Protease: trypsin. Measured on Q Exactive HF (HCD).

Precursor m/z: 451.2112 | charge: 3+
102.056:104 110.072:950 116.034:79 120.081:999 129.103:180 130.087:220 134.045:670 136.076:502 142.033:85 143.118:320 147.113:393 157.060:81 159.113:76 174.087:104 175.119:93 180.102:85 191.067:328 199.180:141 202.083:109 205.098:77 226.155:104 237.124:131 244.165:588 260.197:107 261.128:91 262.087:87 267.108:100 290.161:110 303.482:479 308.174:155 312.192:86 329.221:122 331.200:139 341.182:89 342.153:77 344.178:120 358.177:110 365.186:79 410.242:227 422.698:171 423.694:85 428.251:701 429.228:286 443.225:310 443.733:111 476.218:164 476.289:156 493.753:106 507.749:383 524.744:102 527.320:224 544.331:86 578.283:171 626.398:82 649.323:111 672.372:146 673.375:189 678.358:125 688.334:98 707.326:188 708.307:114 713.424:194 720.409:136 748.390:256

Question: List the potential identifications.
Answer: GLHGFHVHEFGD
Match confidence: 0.99
Other candidates: n/a

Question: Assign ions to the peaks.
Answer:
* 134.045 = y1
* 191.067 = y2
* 308.174 = b3
* 649.323 = b6
* 748.390 = b7
* 443.225 = b8^2+
* 507.749 = b9^2+
* 116.034 = y1-18
* 290.161 = b3-18
* 143.118 = a2
* 102.056 = immonium E
* 110.072 = immonium H
* 120.081 = immonium F

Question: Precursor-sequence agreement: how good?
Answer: The theoretical m/z is 451.2108, which gives an error of +0.9 ppm.